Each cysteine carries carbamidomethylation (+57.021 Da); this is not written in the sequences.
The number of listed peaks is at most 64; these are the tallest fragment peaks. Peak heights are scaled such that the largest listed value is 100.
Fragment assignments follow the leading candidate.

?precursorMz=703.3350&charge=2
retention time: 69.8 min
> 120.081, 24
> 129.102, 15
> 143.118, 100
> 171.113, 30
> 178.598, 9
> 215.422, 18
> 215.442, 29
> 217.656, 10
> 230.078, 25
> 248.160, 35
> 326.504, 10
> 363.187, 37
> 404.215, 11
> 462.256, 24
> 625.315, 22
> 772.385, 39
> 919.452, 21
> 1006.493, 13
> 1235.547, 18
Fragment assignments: 120.081: F immonium | 129.102: y1-H2O | 143.118: a2 | 171.113: b2 | 230.078: int(ND) | 248.160: y2 | 363.187: y3 | 462.256: y4 | 625.315: y5 | 772.385: y6 | 919.452: y7 | 1006.493: y8 | 1235.547: y10
Putative peptide: GLNDSFFYVDTK
Match confidence: 0.99
Monoisotopic mass: 1404.6561 Da
Error: -0.5 ppm
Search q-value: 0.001
Observed mass: 1404.655 Da
Order not shown by the fragments: G1-L2, N3-D4, T11-K12

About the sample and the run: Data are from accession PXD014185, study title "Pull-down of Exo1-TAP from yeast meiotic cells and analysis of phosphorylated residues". Source organism: Saccharomyces cerevisiae. Recorded for this sample: strain: VBD2070; material: meiotic cells; genotype: ndt80 deletion, Exo1-TAP, inducible CDC5; treatment: CDC5 induction; time: 8 h 15 min in meiosis (1 h 15 min after CDC5 induction); medium: sporulation medium; extract: Exo1-TAP pull-down, excised gel band. Protease for the digest: trypsin. Data were collected with HCD fragmentation on Q Exactive HF-X.